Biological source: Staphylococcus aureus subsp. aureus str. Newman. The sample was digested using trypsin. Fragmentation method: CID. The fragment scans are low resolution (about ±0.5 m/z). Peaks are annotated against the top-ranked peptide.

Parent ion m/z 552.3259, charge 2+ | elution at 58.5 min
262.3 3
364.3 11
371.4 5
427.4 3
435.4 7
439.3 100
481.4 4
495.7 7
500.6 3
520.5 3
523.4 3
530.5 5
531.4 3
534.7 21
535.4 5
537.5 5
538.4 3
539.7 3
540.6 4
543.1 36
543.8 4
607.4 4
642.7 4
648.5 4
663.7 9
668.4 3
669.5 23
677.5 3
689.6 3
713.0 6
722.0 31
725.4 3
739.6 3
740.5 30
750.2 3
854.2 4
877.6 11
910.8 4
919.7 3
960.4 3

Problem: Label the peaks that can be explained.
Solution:
| m/z | ion |
|---|---|
| 439.3 | y7++ |
| 543.1 | precursor-H2O++ |
| 740.5 | y6 |
| 669.5 | y5 |
| 364.3 | b3 |
| 877.6 | y7 |
| 435.4 | b4 |
| 530.5 | b5-H2O |
| 427.4 | y3 |
| 677.5 | b6 |
| 919.7 | b8 |

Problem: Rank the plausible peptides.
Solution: LLHAIELER[+10.0083]
Confidence: secure, 99%
Other candidates: none

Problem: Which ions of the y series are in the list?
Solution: y3, y5, y6 and y7.

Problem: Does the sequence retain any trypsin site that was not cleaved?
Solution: No missed sites.

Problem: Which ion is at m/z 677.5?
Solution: m/z 677.5 corresponds to b6, i.e. the first 6 residues (LLHAIE), charge 1+.